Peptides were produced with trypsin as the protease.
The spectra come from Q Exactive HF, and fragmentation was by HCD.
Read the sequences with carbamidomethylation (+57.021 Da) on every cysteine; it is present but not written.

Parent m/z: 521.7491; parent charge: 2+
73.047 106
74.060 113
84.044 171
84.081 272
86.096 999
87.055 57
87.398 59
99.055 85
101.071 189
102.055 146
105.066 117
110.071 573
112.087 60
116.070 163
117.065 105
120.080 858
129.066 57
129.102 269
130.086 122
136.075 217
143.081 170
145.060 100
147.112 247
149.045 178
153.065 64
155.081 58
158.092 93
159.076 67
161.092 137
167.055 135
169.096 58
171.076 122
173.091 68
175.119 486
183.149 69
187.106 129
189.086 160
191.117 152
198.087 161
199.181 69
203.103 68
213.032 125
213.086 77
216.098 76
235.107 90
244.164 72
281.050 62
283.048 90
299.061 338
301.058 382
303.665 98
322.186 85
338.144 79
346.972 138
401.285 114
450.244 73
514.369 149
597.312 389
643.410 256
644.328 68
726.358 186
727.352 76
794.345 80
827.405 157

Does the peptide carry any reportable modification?
None to report.

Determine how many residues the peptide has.
The peptide is 9 residues long.

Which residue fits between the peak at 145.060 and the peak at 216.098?
The observed gap, 71.038, agrees with the residue mass of alanine (A), 71.037.

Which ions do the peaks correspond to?
74.060 -> immonium T, 84.044 -> immonium E-H2O, 101.071 -> immonium Q, 102.055 -> immonium E, 112.087 -> immonium R-NH3, 117.065 -> a(2), 120.080 -> immonium F, 145.060 -> b(2), 158.092 -> y(1)-NH3, 175.119 -> y(1), 198.087 -> b(3)-H2O, 216.098 -> b(3), 322.186 -> y(2), 450.244 -> y(3), 597.312 -> y(4), 726.358 -> y(5), 827.405 -> y(6)

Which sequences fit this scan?
#1 GSATEFQFR: 99%

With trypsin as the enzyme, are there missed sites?
Zero missed sites.

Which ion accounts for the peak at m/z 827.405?
You are looking at y(6) at m/z 827.405, which corresponds to the last 6 residues (TEFQFR), charge 1+.